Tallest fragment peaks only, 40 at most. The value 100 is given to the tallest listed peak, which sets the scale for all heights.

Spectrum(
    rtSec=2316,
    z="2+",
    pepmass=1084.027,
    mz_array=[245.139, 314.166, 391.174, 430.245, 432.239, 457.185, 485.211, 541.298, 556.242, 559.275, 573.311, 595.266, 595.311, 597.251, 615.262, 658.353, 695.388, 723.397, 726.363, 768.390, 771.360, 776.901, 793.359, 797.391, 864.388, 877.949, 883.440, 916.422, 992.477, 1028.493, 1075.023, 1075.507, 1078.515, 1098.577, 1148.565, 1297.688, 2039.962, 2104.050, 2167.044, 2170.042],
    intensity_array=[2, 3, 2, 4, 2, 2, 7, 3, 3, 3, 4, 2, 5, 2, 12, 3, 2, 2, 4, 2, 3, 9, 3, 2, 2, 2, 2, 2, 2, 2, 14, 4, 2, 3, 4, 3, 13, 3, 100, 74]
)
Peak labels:
314.166  b3
432.239  y4
595.311  y5
597.251  b6-H2O
615.262  b6
768.390  y15-NH3^2
776.901  y15^2
1075.023  precursor-H2O^2
1075.507  precursor-NH3^2
1297.688  y12
2167.044  precursor
Peptide matches:
  LAEN[Deamidated]GEPGTTIAGNFVYVDAK [80%]
Precursor neutral mass: 2166.039 Da

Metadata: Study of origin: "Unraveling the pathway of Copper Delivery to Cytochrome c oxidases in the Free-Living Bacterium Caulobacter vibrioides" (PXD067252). Sample origin: Caulobacter vibrioides NA1000. Sample conditions: strain: NA1000; material: whole cells. Peptides were generated by digestion with trypsin. MS used: timsTOF Pro.